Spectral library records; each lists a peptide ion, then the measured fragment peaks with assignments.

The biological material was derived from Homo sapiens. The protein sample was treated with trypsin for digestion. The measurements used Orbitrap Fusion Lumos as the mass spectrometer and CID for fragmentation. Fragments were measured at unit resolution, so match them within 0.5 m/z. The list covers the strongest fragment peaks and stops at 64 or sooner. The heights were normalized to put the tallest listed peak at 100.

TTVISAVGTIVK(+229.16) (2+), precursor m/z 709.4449
mz:230.14 ab:3
mz:287.24 ab:2
mz:376.31 ab:27 = y1
mz:415.32 ab:2 = b4
mz:430.33 ab:2
mz:447.32 ab:4
mz:449.32 ab:2
mz:474.50 ab:3 = a5
mz:475.36 ab:100 = y2
mz:476.19 ab:2 = y2 isotope
mz:478.32 ab:7
mz:497.37 ab:2
mz:537.29 ab:2
mz:555.37 ab:3 = b6-H2O
mz:559.11 ab:3 = y9 2+
mz:573.34 ab:5 = b6
mz:578.33 ab:6
mz:588.51 ab:11 = y3
mz:596.41 ab:3
mz:600.35 ab:2
mz:625.45 ab:4
mz:636.42 ab:5
mz:654.42 ab:9 = b7-H2O
mz:655.94 ab:9
mz:672.42 ab:11 = b7
mz:677.44 ab:5
mz:678.30 ab:1
mz:679.22 ab:2
mz:687.76 ab:2
mz:689.55 ab:10 = y4
mz:691.46 ab:4
mz:694.49 ab:2
mz:700.50 ab:33 = p-H2O 2+
mz:728.53 ab:4 = y5-H2O
mz:729.46 ab:3
mz:746.58 ab:31 = y5
mz:793.50 ab:3
mz:811.49 ab:2
mz:812.52 ab:6 = b9-H2O
mz:827.60 ab:2 = y6-H2O
mz:830.51 ab:5 = b9
mz:845.65 ab:10 = y6
mz:907.54 ab:8
mz:916.65 ab:3 = y7
mz:921.45 ab:2
mz:925.61 ab:54 = b10-H2O
mz:926.63 ab:2 = b10-H2O isotope
mz:940.55 ab:12
mz:943.64 ab:27 = b10
mz:944.58 ab:2 = b10 isotope
mz:1003.67 ab:4 = y8
mz:1006.66 ab:2
mz:1024.67 ab:8 = b11-H2O
mz:1039.66 ab:5
mz:1042.68 ab:17 = b11
mz:1131.65 ab:4
mz:1186.72 ab:2
mz:1188.73 ab:3
mz:1243.74 ab:2
mz:1259.75 ab:7
mz:1260.77 ab:7
mz:1261.76 ab:3
mz:1262.71 ab:6
mz:1263.74 ab:5
Estimated probability: 0.99

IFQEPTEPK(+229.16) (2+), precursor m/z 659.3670
mz:233.30 ab:2 = a2
mz:240.17 ab:1
mz:241.12 ab:1
mz:258.16 ab:7
mz:261.20 ab:2 = b2
mz:276.20 ab:2
mz:354.26 ab:1
mz:376.41 ab:1 = y1
mz:389.30 ab:12 = b3
mz:400.81 ab:5 = y5 2+
mz:405.29 ab:3
mz:433.22 ab:3
mz:465.35 ab:2 = y6 2+
mz:472.52 ab:2
mz:473.42 ab:58 = y2
mz:490.38 ab:5 = a4
mz:500.34 ab:1 = b4-H2O
mz:501.34 ab:2 = b4-NH3
mz:511.49 ab:1
mz:518.36 ab:37 = b4
mz:520.39 ab:10 = y7-H2O 2+
mz:529.35 ab:15 = y7 2+
mz:550.27 ab:2
mz:568.27 ab:1
mz:585.35 ab:1
mz:602.80 ab:8
mz:615.38 ab:1 = b5
mz:629.43 ab:1
mz:638.80 ab:1
mz:641.61 ab:2
mz:650.61 ab:7 = p-H2O 2+
mz:703.54 ab:4 = y4
mz:716.45 ab:2 = b6
mz:782.58 ab:3 = y5-H2O
mz:799.80 ab:2
mz:800.65 ab:100 = y5
mz:817.49 ab:1
mz:827.52 ab:5 = b7-H2O
mz:828.44 ab:2
mz:845.48 ab:32 = b7
mz:911.59 ab:2 = y6-H2O
mz:929.63 ab:16 = y6
mz:1057.66 ab:2
Estimated probability: 0.99

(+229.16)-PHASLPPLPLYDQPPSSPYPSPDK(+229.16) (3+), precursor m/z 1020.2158
mz:376.30 ab:5 = y1
mz:516.92 ab:3 = y7 2+
mz:588.35 ab:5 = y3
mz:617.23 ab:5
mz:627.21 ab:4 = b10 2+
mz:652.50 ab:4 = y10 2+
mz:701.18 ab:100 = y11 2+
mz:702.01 ab:5
mz:708.80 ab:3
mz:717.56 ab:3 = b5-H2O
mz:735.50 ab:18 = b5
mz:736.50 ab:5 = b5 isotope
mz:756.02 ab:5 = y12-H2O 2+
mz:764.82 ab:3
mz:765.94 ab:10 = b12 2+
mz:766.58 ab:3
mz:772.51 ab:26 = y5
mz:773.50 ab:9 = y5 isotope
mz:774.35 ab:3
mz:775.02 ab:4
mz:784.25 ab:3
mz:792.33 ab:8
mz:792.97 ab:35
mz:830.29 ab:28 = b13 2+
mz:878.80 ab:9 = b14 2+
mz:907.95 ab:5
mz:924.67 ab:6
mz:951.58 ab:3 = y15-H2O 2+
mz:952.67 ab:5
mz:970.51 ab:4 = b16 2+
mz:971.39 ab:6
mz:988.50 ab:3
mz:996.50 ab:10
mz:999.24 ab:5
mz:1000.76 ab:5
mz:1003.31 ab:3
mz:1005.27 ab:10 = b17-H2O 2+
mz:1006.12 ab:6
mz:1008.97 ab:6
mz:1032.66 ab:23 = y7
mz:1033.64 ab:13 = y7 isotope
mz:1042.76 ab:17 = b8
mz:1043.69 ab:10 = b8 isotope
mz:1119.69 ab:5 = y8
mz:1120.74 ab:3 = y8 isotope
mz:1130.61 ab:3
mz:1135.78 ab:3
mz:1144.51 ab:31 = b19 2+
mz:1145.19 ab:8
mz:1163.02 ab:15 = y19 2+
mz:1236.42 ab:7 = b21 2+
mz:1303.77 ab:9 = y10
mz:1304.83 ab:10
mz:1343.46 ab:4
mz:1400.79 ab:17 = y11
mz:1401.83 ab:13 = y11 isotope
mz:1415.83 ab:3 = b11
mz:1530.91 ab:7 = b12
mz:1531.90 ab:5 = b12 isotope
mz:1584.85 ab:6
mz:1659.01 ab:27 = b13
mz:1660.01 ab:31 = b13 isotope
mz:1661.06 ab:3
mz:1664.82 ab:4
Estimated probability: 0.99

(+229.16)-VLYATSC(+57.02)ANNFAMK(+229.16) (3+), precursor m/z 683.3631
mz:329.34 ab:2
mz:375.47 ab:2
mz:376.30 ab:26 = y1
mz:377.20 ab:2 = y1 isotope
mz:423.83 ab:2
mz:433.33 ab:3
mz:442.40 ab:3 = b2
mz:458.38 ab:3
mz:473.39 ab:2
mz:477.39 ab:2
mz:489.30 ab:2
mz:490.36 ab:4 = y2-NH3
mz:491.34 ab:3
mz:501.35 ab:2
mz:502.82 ab:5
mz:503.72 ab:2
mz:507.36 ab:37 = y2
mz:508.36 ab:2 = y2 isotope
mz:548.30 ab:2 = b8 2+
mz:560.38 ab:3 = y3-H2O
mz:561.52 ab:4
mz:570.43 ab:2
mz:577.49 ab:4 = a3
mz:578.45 ab:51 = y3
mz:579.48 ab:3 = y3 isotope
mz:605.49 ab:7
mz:636.37 ab:2
mz:648.26 ab:2
mz:653.79 ab:7
mz:659.35 ab:2
mz:662.42 ab:19 = b10 2+
mz:663.46 ab:2
mz:665.71 ab:4
mz:666.71 ab:2
mz:671.73 ab:16
mz:674.71 ab:2
mz:676.45 ab:4 = b4
mz:713.42 ab:3 = y11-H2O 2+
mz:714.10 ab:2
mz:718.64 ab:2
mz:725.47 ab:11 = y4
mz:726.70 ab:5
mz:727.48 ab:14
mz:736.02 ab:100 = b11 2+
mz:748.58 ab:2
mz:754.20 ab:5
mz:762.34 ab:2
mz:763.02 ab:20
mz:770.75 ab:2
mz:771.52 ab:40 = b12 2+
mz:777.51 ab:7 = b5
mz:779.77 ab:6
mz:799.23 ab:5
mz:828.50 ab:6
mz:836.94 ab:9 = b13 2+
mz:837.60 ab:4
mz:839.52 ab:3 = y5
mz:864.60 ab:4 = b6
mz:927.59 ab:2
mz:936.62 ab:2
mz:953.55 ab:3 = y6
mz:1024.58 ab:4
mz:1095.62 ab:3 = b8
mz:1209.65 ab:2 = b9
Estimated probability: 0.99